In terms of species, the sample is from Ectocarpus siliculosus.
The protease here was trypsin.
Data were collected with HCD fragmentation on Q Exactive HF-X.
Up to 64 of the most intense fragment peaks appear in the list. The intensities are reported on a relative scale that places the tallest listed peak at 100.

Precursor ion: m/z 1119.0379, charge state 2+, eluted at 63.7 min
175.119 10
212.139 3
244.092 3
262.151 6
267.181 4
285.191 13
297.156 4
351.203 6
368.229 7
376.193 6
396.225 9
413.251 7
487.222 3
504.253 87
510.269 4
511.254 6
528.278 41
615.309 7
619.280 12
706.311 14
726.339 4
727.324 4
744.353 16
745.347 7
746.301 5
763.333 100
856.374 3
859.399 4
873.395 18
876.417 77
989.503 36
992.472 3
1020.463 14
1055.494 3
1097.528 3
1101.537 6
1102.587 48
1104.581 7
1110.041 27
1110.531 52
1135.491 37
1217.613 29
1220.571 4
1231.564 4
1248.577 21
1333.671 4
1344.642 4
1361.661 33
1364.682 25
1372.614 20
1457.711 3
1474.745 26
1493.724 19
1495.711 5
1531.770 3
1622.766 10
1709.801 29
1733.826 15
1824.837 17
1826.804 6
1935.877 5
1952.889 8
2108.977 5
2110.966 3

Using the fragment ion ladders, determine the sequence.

Precursor at m/z 1119.0379 and 2+, hence neutral mass 2236.061 Da.

From the C-terminus, the y series, with water plus one proton (19.018) as its origin:
y1 175.119: +156.101 = R
y2 262.151: +87.032 = S
y3 376.193: +114.042 = N
y ion 504.253: +128.060 = a gap that may be Q, or A + G (this step gives no order)
y ion 619.280: +115.027 = D
y ion 706.311: +87.031 = S
y ion 763.333: +57.022 = G
y ion 876.417: +113.084 = L/I
y ion 989.503: +113.086 = L/I
y ion 1102.587: +113.084 = L/I
y ion 1217.613: +115.026 = D
y ion 1364.682: +147.069 = F
y ion 1493.724: +129.042 = E
y ion 1622.766: +129.042 = E
y ion 1709.801: +87.035 = S
y ion 1824.837: +115.036 = D
y ion 1952.889: +128.052 = Q
y ion 2108.977: +156.088 = a gap that may be R, or G + V (this step gives no order)
Subtracting the last y ion from MH+: 128.09 = K

In the b series, reading runs from the N-terminus and begins at a proton (1.007):
b ion 285.191: +284.184 = a gap that may be K + R (this step gives no order)
b ion 413.251: +128.060 = Q
b ion 528.278: +115.027 = D
b ion 615.309: +87.031 = S
b ion 744.353: +129.044 = E
b ion 873.395: +129.042 = E
b ion 1020.463: +147.068 = F
b ion 1135.491: +115.028 = D
b ion 1248.577: +113.086 = L/I
b ion 1361.661: +113.084 = L/I
b ion 1474.745: +113.084 = L/I
b ion 1531.770: +57.025 = G
b ion 1733.826: +202.056 = a gap that may be D + S (this step gives no order)

Sequence with mass gaps: K[156.088]QDSEEFDLLLGSD[128.060]NSR. Read L as L or I.

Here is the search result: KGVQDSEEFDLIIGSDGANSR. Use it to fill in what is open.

The gap of 156.088 is GV, calculated 156.090.
The gap of 128.060 is GA, calculated 128.059.
The peptide's calculated mass is 2236.061 Da.

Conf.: 0.99
Annotated peaks:
175.119  y1
262.151  y2
376.193  y3
504.253  y5
619.280  y6
706.311  y7
763.333  y8
876.417  y9
989.503  y10
1102.587  y11
1217.613  y12
1364.682  y13
1493.724  y14
1622.766  y15
1709.801  y16
1824.837  y17
1952.889  y18
2108.977  y20
285.191  b3
413.251  b4
528.278  b5
615.309  b6
744.353  b7
873.395  b8
1020.463  b9
1135.491  b10
1248.577  b11
1361.661  b12
1474.745  b13
1531.770  b14
1733.826  b16
487.222  y5-NH3
746.301  y8-NH3
859.399  y9-NH3
267.181  b3-H2O
396.225  b4-NH3
510.269  b5-H2O
511.254  b5-NH3
726.339  b7-H2O
727.324  b7-NH3
856.374  b8-NH3
1344.642  b12-NH3
1457.711  b13-NH3
992.472  a9
1333.671  a12
1110.041  precursor-H2O++
1110.531  precursor-NH3++
244.092  int(QD)